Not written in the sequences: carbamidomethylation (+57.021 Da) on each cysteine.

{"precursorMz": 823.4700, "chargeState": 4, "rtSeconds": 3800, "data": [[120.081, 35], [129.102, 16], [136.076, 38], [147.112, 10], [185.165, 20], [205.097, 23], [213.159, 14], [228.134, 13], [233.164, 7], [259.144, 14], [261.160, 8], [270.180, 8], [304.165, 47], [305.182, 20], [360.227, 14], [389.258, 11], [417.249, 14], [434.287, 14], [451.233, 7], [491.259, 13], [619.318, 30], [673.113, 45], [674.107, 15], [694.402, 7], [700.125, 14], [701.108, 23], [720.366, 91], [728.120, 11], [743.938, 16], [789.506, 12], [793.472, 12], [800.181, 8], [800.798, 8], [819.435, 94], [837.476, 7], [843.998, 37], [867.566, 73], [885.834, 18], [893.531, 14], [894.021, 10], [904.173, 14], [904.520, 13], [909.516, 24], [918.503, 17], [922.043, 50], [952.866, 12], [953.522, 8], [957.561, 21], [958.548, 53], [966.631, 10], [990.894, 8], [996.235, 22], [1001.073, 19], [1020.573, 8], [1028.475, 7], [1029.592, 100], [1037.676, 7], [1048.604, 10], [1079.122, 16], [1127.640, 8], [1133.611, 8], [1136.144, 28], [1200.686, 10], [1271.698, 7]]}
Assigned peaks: {"immonium F": 120.081, "int(VI-CO)": 185.165, "b2+": 205.097, "int(VI)": 213.159, "int(AGV)": 228.134, "int(IF-CO)": 233.164, "int(IF)": 261.160, "int(GVI)": 270.180, "b3+": 304.165, "int(VIF)": 360.227, "b4+": 417.249, "y12++": 694.402, "y13++": 743.938, "y7+": 789.506, "y14++": 793.472, "y15++": 843.998, "y26+++": 885.834, "y16++": 893.531, "y8+": 904.520, "y27+++": 909.516, "y17++": 922.043, "y18++": 957.561, "y28+++": 958.548, "y29+++": 996.235, "y19++": 1001.073, "y20-H2O++": 1020.573, "y20++": 1029.592, "y21++": 1079.122, "b23-NH3++": 1127.640, "b11+": 1133.611, "b23++": 1136.144, "b13-H2O+": 1271.698}
Candidate sequences:
* FGVIFAGAQKNVGSAGVTVVIVRDDLLGFALR via the M+1 peak (highly likely)
Mods: none; Formula: C151H245N41O41; Theoretical neutral mass: 3288.8347 Da; From protein: Phosphoserine aminotransferase (PSAT1, Q9Y617); Organism: Homo sapiens; Measured neutral mass: 3289.851 Da (M+1 peak); Order not fixed by the main ion series: F1-G2, G7-N11, I21-R23, L26-R32

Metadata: Source species: Homo sapiens. The digestion used trypsin. Fragmented by HCD.